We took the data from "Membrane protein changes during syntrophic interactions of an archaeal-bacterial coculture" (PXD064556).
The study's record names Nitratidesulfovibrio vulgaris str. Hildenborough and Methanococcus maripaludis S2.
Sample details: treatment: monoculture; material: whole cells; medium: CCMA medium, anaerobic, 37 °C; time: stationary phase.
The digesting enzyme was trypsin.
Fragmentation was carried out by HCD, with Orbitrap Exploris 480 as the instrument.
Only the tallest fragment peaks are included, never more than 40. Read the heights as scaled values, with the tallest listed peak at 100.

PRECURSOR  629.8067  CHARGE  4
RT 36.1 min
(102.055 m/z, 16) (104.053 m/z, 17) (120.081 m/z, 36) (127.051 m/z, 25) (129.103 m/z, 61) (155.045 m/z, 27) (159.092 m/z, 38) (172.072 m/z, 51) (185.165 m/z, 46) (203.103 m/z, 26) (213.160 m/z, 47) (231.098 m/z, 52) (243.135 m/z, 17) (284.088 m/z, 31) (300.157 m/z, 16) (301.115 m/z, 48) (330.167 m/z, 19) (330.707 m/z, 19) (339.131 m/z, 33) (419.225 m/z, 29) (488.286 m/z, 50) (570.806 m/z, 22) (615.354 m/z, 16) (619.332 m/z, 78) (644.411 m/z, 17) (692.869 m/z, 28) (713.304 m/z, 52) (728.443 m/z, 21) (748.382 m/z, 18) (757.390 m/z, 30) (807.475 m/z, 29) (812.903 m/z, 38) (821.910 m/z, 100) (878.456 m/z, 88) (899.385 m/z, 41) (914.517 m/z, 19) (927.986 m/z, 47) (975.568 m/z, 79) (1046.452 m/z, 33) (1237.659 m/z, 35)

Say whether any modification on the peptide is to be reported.
The answer is no.

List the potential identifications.
GNEMTEVIEEFPHLDDIKTGNK (prob. 99%)

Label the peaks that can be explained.
102.055: imm E | 104.053: imm M | 120.081: imm F | 129.103: y1-H2O | 155.045: b2-NH3 | 172.072: b2 | 185.165: int. VI-CO | 203.103: int. TE-CO | 213.160: int. VI | 231.098: int. TE | 243.135: int. IE | 284.088: b3-NH3 | 301.115: b3 | 330.167: int. TEV | 330.707: y6(2+) | 419.225: y4 | 570.806: y10(2+) | 619.332: y11(2+) | 692.869: y12(2+) | 748.382: y13-H2O(2+) | 757.390: y13(2+) | 812.903: y14-H2O(2+) | 821.910: y14(2+) | 878.456: y15(2+) | 927.986: y16(2+) | 1237.659: y11
Likely also present: MKEIILWPAYIDLKR (3+), giving 615.354: b5 | 644.411: y5 | 728.443: b6 | 807.475: y6 | 914.517: b7 | 975.568: y8